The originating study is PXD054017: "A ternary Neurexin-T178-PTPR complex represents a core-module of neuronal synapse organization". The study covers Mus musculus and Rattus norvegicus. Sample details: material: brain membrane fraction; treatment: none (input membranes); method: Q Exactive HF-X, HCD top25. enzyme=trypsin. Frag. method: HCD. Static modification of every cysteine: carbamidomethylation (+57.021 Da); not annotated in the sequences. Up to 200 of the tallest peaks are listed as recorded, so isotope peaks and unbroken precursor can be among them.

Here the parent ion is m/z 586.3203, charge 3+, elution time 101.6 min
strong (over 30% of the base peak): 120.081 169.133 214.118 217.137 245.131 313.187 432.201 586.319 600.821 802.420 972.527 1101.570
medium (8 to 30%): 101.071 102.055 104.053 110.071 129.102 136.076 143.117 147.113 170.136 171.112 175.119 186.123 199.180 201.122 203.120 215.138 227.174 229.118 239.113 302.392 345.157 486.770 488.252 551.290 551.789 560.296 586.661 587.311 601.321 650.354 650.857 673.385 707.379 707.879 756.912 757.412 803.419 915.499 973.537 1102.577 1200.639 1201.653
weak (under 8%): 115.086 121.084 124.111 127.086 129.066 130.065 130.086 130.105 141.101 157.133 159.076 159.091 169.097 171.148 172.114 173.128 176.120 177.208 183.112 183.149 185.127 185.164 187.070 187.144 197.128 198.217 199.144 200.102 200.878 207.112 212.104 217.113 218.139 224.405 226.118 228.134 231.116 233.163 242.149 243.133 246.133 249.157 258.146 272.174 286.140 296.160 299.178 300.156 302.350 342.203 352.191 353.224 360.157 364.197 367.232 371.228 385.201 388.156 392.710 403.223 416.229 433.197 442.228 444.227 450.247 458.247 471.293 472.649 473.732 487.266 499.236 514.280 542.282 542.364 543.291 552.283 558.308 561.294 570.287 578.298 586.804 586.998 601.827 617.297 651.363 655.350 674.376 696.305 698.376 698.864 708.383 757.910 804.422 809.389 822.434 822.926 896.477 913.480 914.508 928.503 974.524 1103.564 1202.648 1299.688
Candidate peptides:
#1 LMVNVVEGIELKPCR: firm, 99%
Chemical formula: C76H133N21O22S2
Calculated mass: 1755.9375 Da
Mass error: +0.9 ppm
Explained intensity: 65%
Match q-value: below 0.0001
Order not fixed by the main ion series: P13-C14
Peak assignments:
immonium E 102.055
immonium M 104.053
int. GI-CO 143.117
int. EG-CO 159.076
int. GI 171.112
int. VV-CO 171.148
int. GI iso1 172.114
y1 175.119
y1 iso1 176.120
int. VN-CO 186.123
int. EG 187.070
int. VV 199.144
int. VE-CO 201.122
int. MV-CO 203.120
int. VN 214.118
int. IE-CO 215.138
a2 217.137
a2 iso1 218.139
int. VE 229.118
int. MV 231.116
int. IE 243.133
b2 245.131
b2 iso1 246.133
int. VEG 286.140
int. EGI 300.156
int. VNV 313.187
int. MVN 345.157
int. ELK 371.228
int. VVEG 385.201
y6-H2O++ 392.710
y3 432.201
y3 iso1 433.197
int. NVVE 442.228
int. MVNV 444.227
b4 458.247
y8++ 486.770
y8++ iso1 487.266
y9-H2O++ 542.282
y9++ 551.290
y9++ iso1 551.789
y9++ iso2 552.283
y4 560.296
y4 iso1 561.294
precursor+++ 586.319
precursor+++ iso1 586.661
precursor+++ iso2 586.998
y10++ 600.821
y10++ iso1 601.321
y10++ iso2 601.827
y11++ 650.354
y11++ iso1 650.857
y11++ iso2 651.363
y5 673.385
y12-H2O++ 698.376
y12-NH3++ 698.864
y12++ 707.379
y12++ iso1 707.879
y12++ iso2 708.383
y13++ 756.912
y13++ iso1 757.412
y13++ iso2 757.910
y6 802.420
y6 iso1 803.419
y6 iso2 804.422
y14++ 822.434
y14++ iso1 822.926
y7 915.499
y8 972.527
y8 iso1 973.537
y8 iso2 974.524
y9 1101.570
y9 iso1 1102.577
y9 iso2 1103.564
y10 1200.639
y10 iso1 1201.653
y10 iso2 1202.648
y11 1299.688